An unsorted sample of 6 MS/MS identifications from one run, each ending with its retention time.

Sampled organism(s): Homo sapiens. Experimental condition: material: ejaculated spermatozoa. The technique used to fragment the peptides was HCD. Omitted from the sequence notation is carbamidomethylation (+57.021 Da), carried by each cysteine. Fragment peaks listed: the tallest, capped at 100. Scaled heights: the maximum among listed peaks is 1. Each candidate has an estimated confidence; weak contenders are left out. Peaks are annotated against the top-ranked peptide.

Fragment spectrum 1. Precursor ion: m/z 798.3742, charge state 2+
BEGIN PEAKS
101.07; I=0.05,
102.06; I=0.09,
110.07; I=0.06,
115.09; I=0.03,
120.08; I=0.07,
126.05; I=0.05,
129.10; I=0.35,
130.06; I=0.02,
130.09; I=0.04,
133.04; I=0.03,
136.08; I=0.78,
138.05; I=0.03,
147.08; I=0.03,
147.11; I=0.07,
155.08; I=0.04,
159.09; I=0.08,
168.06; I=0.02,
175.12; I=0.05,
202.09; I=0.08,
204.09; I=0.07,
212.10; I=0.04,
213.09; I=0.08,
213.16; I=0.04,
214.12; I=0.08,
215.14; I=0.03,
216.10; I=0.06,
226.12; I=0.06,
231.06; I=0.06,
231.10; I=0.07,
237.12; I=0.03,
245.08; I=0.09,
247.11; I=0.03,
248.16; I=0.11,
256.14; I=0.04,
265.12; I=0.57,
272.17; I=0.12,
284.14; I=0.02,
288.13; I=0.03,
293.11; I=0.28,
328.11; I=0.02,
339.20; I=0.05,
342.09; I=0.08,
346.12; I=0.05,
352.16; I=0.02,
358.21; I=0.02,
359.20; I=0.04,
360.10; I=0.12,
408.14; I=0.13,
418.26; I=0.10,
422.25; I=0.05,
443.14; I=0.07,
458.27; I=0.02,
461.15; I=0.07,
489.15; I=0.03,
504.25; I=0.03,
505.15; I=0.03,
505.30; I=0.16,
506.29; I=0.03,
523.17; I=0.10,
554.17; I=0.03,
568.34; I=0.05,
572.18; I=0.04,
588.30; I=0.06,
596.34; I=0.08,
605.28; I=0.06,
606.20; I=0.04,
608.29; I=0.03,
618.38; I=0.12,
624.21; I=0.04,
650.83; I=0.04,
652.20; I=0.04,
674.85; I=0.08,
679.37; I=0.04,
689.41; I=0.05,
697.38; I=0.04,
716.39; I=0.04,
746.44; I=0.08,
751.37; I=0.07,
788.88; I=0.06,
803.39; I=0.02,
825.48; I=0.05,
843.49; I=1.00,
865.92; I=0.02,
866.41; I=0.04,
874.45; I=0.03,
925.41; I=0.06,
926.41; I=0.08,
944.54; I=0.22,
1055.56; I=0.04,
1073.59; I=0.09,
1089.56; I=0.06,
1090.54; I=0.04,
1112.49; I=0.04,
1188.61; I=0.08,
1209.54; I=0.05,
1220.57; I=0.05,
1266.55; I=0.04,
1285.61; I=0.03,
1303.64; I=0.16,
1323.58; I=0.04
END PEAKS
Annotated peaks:
y1	147.11
y2	248.16
y4	418.26
y5	505.30
y6	618.38
y7	689.41
y8	746.44
y9	843.49
y9^2	422.25
y10	944.54
y11	1073.59
y12	1188.61
y13	1303.64
b2	293.11
b3	408.14
b4	523.17
b5	652.20
y1-H2O	129.10
y1-NH3	130.09
y9-H2O	825.48
y13-H2O	1285.61
b4-H2O	505.15
a2	265.12
a5	624.21
int(PG)	155.08
int(ET-H2O)	213.09
int(LT)	215.14
int(PGA)	226.12
int(DD)	231.06
int(ET)	231.10
int(ED)	245.08
int(DET-H2O)	328.11
int(PGAL)	339.20
int(EDD-H2O)	342.09
int(DET)	346.12
int(EDD)	360.10
int(DDET)	461.15
int(EDDE)	489.15
imm(E)	102.06
imm(Y)	136.08
Candidate peptides:
- YEDDETPGALSGLTK (prob. 99%)
Retention time: 49.1 min

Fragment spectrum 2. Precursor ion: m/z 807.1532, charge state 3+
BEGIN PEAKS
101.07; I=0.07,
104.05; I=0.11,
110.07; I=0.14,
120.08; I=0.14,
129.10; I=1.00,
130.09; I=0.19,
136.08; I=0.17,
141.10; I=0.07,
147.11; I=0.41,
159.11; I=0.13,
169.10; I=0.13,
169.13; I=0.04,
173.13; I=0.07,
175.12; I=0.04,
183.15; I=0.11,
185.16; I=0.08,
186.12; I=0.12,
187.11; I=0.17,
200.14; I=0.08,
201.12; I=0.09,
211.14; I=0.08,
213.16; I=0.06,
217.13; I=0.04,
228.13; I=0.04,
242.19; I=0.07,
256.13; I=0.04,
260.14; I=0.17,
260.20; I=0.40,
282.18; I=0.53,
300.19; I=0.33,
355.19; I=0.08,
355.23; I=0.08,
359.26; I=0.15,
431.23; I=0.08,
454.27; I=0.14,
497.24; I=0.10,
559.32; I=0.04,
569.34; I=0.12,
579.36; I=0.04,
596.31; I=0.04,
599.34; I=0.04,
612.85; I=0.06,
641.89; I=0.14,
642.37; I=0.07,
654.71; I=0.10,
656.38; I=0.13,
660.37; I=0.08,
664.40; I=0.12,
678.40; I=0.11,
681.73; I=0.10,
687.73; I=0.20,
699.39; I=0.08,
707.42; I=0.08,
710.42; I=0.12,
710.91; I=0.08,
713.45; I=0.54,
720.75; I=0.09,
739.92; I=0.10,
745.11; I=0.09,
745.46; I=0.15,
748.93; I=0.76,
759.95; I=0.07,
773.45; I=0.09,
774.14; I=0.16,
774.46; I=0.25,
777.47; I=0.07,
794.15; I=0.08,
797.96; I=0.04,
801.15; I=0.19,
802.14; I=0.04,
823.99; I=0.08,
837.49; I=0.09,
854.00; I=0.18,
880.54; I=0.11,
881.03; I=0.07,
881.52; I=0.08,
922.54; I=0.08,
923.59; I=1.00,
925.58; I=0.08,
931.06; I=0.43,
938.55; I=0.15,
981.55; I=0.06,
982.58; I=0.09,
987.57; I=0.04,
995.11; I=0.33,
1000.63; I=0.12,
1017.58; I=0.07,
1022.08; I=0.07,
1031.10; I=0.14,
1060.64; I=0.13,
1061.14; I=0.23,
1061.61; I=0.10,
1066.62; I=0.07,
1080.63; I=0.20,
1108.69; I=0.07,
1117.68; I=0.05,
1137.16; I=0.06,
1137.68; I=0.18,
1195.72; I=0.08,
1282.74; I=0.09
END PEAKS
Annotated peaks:
y1	147.11
y2	260.20
y3	359.26
y7	713.45
y9	923.59
y11	1108.69
y12	1195.72
y13^2	641.89
y14^2	710.42
y15^2	759.95
y16^2	823.99
y17^2	880.54
y18^2	931.06
y19^2	995.11
y20^2	1060.64
y20^3	707.42
b2	187.11
b3	300.19
b4	431.23
b5	559.32
b6	660.37
b7	773.45
b9	1000.63
b10	1137.68
b10^2	569.34
b11^2	612.85
b12^2	656.38
b14^2	748.93
b16^2	854.00
b19^2	981.55
b20^2	1031.10
b21^2	1080.63
b22^2	1137.16
y1-H2O	129.10
y1-NH3	130.09
y2-H2O	242.19
y18-NH3^2	922.54
b2-H2O	169.10
b3-H2O	282.18
b6-H2O	642.37
b14-H2O^2	739.92
b20-H2O^2	1022.08
a2	159.11
a7	745.46
parent-H2O^3	801.15
int(SL-CO)	173.13
int(PI-CO)	183.15
int(VL-CO)	185.16
int(GK)	186.12
int(SL)	201.12
int(PI)	211.14
int(VL)	213.16
int(PAS)	256.13
int(MK)	260.14
int(PASV)	355.19
int(PASVV)	454.27
imm(M)	104.05
imm(H)	110.07
y20^2 isotope	1061.14
Candidate peptides:
- VSLMKTLKVHSSGKPIPASVVLK (prob. 99%)
Retention time: 53.2 min

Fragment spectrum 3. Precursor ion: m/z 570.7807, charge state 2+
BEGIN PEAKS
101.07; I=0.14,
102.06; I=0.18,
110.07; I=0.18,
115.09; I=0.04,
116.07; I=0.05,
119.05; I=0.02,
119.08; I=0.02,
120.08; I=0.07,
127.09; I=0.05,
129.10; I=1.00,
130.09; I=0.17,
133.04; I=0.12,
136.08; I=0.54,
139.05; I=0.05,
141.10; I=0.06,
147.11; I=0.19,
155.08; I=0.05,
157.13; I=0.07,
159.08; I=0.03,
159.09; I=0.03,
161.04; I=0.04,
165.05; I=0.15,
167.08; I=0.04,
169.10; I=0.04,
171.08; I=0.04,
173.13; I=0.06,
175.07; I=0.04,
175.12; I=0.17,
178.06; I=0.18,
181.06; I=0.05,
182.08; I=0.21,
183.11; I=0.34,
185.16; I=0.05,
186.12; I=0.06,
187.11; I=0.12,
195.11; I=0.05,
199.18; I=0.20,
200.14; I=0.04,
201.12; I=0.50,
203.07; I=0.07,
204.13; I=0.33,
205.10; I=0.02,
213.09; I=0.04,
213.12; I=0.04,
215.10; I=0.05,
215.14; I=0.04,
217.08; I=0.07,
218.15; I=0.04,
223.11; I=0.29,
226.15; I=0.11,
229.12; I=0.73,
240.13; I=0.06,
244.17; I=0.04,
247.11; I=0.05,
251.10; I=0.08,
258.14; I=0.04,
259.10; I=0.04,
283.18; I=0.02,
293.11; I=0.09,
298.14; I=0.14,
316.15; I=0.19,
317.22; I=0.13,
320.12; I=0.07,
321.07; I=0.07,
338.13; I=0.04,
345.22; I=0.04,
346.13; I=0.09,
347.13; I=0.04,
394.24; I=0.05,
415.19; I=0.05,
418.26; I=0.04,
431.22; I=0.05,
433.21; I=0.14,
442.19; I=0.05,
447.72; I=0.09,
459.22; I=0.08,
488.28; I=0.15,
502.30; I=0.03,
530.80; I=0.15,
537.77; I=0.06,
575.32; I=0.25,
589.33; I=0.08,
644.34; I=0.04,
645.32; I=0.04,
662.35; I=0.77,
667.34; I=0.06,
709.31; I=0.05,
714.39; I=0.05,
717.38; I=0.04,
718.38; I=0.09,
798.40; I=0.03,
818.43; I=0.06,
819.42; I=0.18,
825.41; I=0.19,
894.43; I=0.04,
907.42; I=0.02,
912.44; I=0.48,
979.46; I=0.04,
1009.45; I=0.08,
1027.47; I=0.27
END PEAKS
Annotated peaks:
y1	147.11
y2	204.13
y3	317.22
y5	488.28
y6	575.32
y7	662.35
y8	825.41
y9	912.44
y10	1027.47
b2	229.12
b3	316.15
y1-H2O	129.10
y1-NH3	130.09
y2-H2O	186.12
y2-NH3	187.11
y7-H2O	644.34
y7-NH3	645.32
y9-H2O	894.43
y9-H2O^2	447.72
y10-H2O	1009.45
b3-H2O	298.14
a2	201.12
int(SS)	175.07
int(DS)	203.07
int(SY-CO)	223.11
int(SY)	251.10
int(SGN)	259.10
int(SYS-H2O)	320.12
int(SYS)	338.13
int(SSGN)	346.13
imm(Y)	136.08
Candidate peptides:
- LDSYSSGNIGK (prob. 99%)
Retention time: 20.2 min

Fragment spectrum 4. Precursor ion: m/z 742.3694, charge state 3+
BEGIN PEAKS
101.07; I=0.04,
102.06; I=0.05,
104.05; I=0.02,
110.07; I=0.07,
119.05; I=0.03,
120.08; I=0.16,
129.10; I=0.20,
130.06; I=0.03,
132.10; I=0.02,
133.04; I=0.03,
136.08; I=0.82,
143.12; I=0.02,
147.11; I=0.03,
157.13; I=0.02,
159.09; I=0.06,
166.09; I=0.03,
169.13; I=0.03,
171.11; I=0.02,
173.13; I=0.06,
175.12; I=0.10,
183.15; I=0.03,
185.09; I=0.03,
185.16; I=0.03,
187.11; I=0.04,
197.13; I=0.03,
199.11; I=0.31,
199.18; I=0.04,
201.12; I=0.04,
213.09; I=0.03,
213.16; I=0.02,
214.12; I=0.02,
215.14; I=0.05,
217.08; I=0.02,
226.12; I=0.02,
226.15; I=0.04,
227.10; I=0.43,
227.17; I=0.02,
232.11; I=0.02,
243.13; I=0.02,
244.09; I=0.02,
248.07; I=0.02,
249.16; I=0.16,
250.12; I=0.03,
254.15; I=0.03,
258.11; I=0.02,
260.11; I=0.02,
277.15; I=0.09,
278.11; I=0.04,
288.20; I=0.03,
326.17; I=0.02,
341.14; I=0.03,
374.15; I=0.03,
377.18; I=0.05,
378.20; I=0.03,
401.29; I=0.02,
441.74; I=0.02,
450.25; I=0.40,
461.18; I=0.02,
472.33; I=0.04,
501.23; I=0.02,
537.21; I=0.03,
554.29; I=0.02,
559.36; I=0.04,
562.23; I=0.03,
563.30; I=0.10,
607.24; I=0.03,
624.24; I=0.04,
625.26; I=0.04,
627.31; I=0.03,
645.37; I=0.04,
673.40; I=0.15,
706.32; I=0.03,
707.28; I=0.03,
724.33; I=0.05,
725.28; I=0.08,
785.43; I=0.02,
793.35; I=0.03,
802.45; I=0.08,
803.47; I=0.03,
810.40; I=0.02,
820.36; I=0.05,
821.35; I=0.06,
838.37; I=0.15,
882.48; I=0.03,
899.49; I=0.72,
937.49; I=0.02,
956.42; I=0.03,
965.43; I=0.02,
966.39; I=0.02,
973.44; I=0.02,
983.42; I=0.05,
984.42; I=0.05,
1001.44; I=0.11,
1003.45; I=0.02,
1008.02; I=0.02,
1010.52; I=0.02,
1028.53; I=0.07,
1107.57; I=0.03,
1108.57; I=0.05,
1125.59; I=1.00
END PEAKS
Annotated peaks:
y1	175.12
y2	288.20
y3	401.29
y4	472.33
y5	559.36
y6	673.40
y7	802.45
y8	899.49
y8^2	450.25
y9	1028.53
y10	1125.59
y10^2	563.30
b2	277.15
b3	378.20
b5	625.26
b6	724.33
b7	838.37
b8	1001.44
y8-NH3	882.48
y8-NH3^2	441.74
y9-H2O	1010.52
y10-H2O	1107.57
y10-NH3	1108.57
y10-H2O^2	554.29
b6-H2O	706.32
b7-H2O	820.36
b7-NH3	821.35
b8-H2O	983.42
b8-NH3	984.42
a2	249.16
a8	973.44
int(VP-CO)	169.13
int(VP)	197.13
int(PE-CO)	199.11
int(LL-CO)	199.18
int(VN)	214.12
int(LT)	215.14
int(PE)	227.10
int(LL)	227.17
int(CV-CO)	232.11
int(EN)	244.09
int(SC)	248.07
int(NY-CO)	250.12
int(CV)	260.11
int(NY)	278.11
int(VPE)	326.17
int(PEN)	341.14
int(CVN)	374.15
int(VNY)	377.18
int(SCVN)	461.18
int(CVNY)	537.21
imm(E)	102.06
imm(C(cam))	133.04
imm(Y)	136.08
Candidate peptides:
- YLTSCVNYVPEPENSALLR (prob. 99%)
Retention time: 62.2 min

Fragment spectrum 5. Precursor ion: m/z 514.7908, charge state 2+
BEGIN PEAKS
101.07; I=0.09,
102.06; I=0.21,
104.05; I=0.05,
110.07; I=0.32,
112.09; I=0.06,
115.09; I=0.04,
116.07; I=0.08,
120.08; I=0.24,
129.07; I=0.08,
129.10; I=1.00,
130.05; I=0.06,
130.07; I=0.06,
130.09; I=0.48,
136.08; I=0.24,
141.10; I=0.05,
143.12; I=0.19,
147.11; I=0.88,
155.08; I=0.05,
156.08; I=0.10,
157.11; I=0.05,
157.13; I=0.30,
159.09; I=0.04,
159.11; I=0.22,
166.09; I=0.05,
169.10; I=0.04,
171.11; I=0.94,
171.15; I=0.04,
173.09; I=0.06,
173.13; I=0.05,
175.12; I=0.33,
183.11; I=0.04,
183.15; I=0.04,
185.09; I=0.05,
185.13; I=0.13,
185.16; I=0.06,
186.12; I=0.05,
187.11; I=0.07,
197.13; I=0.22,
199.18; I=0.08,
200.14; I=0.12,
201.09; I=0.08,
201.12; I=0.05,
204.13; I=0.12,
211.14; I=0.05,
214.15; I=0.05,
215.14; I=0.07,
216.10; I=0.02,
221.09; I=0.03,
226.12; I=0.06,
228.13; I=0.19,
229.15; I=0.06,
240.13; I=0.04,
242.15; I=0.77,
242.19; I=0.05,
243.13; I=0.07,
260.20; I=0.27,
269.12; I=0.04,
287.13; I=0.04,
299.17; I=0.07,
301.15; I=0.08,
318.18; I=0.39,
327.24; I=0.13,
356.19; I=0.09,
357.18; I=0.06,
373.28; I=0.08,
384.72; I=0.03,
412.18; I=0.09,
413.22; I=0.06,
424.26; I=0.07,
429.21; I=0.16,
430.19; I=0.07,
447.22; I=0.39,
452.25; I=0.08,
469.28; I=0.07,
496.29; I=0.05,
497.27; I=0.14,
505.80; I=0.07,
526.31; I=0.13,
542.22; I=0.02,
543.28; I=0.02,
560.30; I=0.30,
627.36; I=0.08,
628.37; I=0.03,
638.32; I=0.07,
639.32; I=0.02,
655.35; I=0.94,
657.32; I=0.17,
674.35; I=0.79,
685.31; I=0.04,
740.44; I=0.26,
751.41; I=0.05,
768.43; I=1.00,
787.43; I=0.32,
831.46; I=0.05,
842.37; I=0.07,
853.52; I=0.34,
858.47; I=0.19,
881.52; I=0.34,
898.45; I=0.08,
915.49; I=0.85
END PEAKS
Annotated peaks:
y1	147.11
y2	204.13
y3	318.18
y4	447.22
y5	560.30
y6	674.35
y7	787.43
y8	858.47
y9	915.49
b2	171.11
b3	242.15
b5	469.28
y1-H2O	129.10
y1-NH3	130.09
y2-H2O	186.12
y2-NH3	187.11
y3-NH3	301.15
y4-H2O	429.21
y4-NH3	430.19
y5-NH3	543.28
y6-NH3	657.32
b5-NH3	452.25
a2	143.12
a3	214.15
int(GA-CO)	101.07
int(GA)	129.07
int(AI-CO)	157.13
int(AI)	185.13
int(IN-CO)	200.14
int(IE-CO)	215.14
int(IN)	228.13
int(IE)	243.13
int(AIN)	299.17
int(GAIN)	356.19
int(NIE)	357.18
imm(E)	102.06
Candidate peptides:
- IGAINIENGK (prob. 99%)
Retention time: 32.3 min

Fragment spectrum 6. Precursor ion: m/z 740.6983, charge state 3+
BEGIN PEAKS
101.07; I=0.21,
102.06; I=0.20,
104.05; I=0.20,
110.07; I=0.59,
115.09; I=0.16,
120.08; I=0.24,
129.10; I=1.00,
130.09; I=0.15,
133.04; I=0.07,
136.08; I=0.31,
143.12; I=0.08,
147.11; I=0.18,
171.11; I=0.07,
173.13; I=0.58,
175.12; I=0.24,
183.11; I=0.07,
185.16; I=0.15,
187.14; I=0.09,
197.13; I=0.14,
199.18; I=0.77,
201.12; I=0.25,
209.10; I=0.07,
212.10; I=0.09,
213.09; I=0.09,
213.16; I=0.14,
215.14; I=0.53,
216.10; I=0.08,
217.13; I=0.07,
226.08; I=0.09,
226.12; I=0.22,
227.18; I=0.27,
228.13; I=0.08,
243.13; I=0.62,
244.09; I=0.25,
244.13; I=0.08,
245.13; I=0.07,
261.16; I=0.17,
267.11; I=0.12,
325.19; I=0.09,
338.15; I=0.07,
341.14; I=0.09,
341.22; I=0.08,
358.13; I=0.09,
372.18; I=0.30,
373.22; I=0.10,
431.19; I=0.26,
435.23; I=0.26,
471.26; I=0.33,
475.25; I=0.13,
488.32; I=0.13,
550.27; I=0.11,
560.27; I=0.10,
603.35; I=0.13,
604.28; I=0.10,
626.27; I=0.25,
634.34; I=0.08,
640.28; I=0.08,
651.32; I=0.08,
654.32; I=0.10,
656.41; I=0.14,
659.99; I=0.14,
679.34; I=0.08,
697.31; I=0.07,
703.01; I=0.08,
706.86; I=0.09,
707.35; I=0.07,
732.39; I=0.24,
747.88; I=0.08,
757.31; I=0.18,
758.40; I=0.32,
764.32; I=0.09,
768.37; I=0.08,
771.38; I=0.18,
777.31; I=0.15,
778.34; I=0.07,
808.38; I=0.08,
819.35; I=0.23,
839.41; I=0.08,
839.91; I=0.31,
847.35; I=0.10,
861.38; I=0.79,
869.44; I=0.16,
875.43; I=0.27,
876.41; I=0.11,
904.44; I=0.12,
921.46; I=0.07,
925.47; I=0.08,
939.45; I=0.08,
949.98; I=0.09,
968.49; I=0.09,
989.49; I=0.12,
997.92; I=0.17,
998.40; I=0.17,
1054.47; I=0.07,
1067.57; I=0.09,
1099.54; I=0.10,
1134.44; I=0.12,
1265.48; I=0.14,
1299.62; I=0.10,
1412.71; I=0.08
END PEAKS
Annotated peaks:
y1	175.12
y4	488.32
y5	603.35
y6	732.39
y7	869.44
y7^2	435.23
y9	1099.54
y9^2	550.27
y11	1299.62
y12	1412.71
y12^2	706.86
y13^2	771.38
y14^2	839.91
y15^2	875.43
y17^2	989.49
y17^3	659.99
b2	243.13
b3	372.18
b6	679.34
b7	808.38
b8	921.46
a2	215.14
int(AHE)	338.15
imm(E)	102.06
imm(H)	110.07
Candidate peptides:
- LEEVAHELAETEHEN[+0.9840]TVLR (prob. 99%)
Retention time: 52.8 min